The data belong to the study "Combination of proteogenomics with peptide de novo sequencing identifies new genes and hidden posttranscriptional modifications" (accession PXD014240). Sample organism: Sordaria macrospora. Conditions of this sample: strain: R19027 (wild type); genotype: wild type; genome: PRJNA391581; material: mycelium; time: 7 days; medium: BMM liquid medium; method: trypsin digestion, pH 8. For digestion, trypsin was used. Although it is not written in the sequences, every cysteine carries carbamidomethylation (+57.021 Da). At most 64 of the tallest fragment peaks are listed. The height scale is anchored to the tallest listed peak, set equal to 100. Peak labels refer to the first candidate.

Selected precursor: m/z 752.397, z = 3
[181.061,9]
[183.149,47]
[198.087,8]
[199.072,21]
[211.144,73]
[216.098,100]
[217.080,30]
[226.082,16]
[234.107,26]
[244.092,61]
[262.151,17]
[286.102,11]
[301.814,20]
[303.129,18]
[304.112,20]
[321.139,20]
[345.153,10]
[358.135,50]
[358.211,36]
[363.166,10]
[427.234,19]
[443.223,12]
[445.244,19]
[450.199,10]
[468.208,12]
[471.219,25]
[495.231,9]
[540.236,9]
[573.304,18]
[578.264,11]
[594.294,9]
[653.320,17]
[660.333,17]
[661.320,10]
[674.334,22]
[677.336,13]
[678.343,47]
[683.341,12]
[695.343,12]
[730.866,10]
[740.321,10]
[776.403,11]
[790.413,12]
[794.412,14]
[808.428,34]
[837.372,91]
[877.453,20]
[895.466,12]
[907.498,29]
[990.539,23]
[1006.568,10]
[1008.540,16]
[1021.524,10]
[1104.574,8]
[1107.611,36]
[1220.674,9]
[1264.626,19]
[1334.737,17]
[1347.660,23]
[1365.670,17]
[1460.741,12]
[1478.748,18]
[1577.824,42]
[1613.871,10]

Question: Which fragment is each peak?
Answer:
234.107,y2 +QS
321.139,y3 +S
468.208,y4 +F
678.343,y6 +PL
244.092,b2 +NE
358.135,b3 +N
471.219,b4 +I
1264.626,b13
1365.670,b14 +T
683.341,b14^2
1478.748,b15 +I
1577.824,b16 +V
217.080,y2-NH3
303.129,y3-H2O
304.112,y3-NH3
450.199,y4-H2O
660.333,y6-H2O
661.320,y6-NH3
226.082,b2-H2O
653.320,b6-H2O
1347.660,b14-H2O
674.334,b14-H2O^2
1460.741,b15-H2O
216.098,a2
443.223,a4
183.149,int(PL-CO)
211.144,int(PL)
345.153,int(FSQ-H2O)
358.211,int(PLF)
363.166,int(FSQ)
445.244,int(PLFS)
573.304,int(PLFSQ)

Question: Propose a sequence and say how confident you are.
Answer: NENITVVGGHSGVTIVPLFSQS
Probability: 99%
Close rivals: none in contention

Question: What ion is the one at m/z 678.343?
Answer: At m/z 678.343: y6, corresponding to the last 6 residues (PLFSQS), charge 1+.

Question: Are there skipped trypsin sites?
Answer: No missed sites.

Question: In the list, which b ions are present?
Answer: b2, b3, b4, b13, b14, b15 and b16.